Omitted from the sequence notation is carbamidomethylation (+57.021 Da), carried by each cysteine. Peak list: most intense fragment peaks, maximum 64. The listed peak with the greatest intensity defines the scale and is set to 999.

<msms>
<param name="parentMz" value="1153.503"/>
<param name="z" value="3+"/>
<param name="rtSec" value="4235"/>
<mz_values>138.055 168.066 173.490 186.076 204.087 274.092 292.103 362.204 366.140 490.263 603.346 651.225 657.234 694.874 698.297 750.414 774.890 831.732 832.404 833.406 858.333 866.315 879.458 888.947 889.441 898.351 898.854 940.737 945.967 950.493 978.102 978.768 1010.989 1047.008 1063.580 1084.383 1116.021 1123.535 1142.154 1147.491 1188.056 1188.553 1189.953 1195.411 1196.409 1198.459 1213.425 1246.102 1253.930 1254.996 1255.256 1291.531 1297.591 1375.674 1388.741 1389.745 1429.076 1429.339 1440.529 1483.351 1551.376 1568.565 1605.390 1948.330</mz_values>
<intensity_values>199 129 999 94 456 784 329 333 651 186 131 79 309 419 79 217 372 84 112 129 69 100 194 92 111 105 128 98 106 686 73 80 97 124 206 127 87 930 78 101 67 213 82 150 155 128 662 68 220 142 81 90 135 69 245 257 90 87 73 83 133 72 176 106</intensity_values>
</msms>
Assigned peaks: 362.20 = y3+ +SQK | 490.26 = y4+ +Q | 603.35 = y5+ +L | 750.41 = y6+ +F | 879.46 = y7+ +E | 950.49 = y8+ +A | 1063.58 = y9+ +I | 1388.74 = y12+ +PDL | 694.87 = y12++ | 774.89 = y13++ +C | 832.40 = y14++ +D | 888.95 = y15++ +L | 945.97 = y16++ +N | 1123.54 = y19++ +PEE | 1188.06 = y20++ +E | 651.23 = b6+ | 866.32 = b8+ +NT | 1084.38 = b9+ +W(diox) | 1213.43 = b10+ +E | 1568.57 = b13+ +PEE | 1195.41 = b10-H2O+ | 1196.41 = b10-NH3+ | 1147.49 = prec-H2O+++ | 698.30 = int. PEENLD | 889.44 = y15++ 13C | 1389.75 = y12+ 13C
Putative peptide: GFSDEDNTW(diox)EPEENLDCPDLIAEFLQSQK - strong
Chemical formula: C148H216N36O58S
From protein: Chromobox protein homolog 1 (CBX1, P83916)
Organism: Homo sapiens
Order taken from the database: G1-D6, N7-T8, P11-E13, P18-L20, S27-K29

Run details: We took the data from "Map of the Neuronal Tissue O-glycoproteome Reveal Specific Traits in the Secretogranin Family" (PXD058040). Sample origin: Homo sapiens. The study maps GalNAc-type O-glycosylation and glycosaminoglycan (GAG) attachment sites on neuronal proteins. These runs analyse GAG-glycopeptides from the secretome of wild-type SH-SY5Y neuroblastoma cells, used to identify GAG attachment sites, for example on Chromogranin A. Serum-free conditioned medium was reduced, alkylated and trypsin-digested. GAG-glycopeptides were enriched by SAX, desalted, and depolymerised with chondroitinase ABC and/or heparinase II/III. Samples were run by nanoLC C18 on an Orbitrap Fusion in positive mode with stepped-energy HCD (20–40%). Experimental condition: strain: SH-SY5Y; material: conditioned culture medium (secretome); genotype: wild type; medium: serum-free RPMI. Digestion of the proteins employed trypsin. Spectra were recorded on Orbitrap Fusion using HCD fragmentation.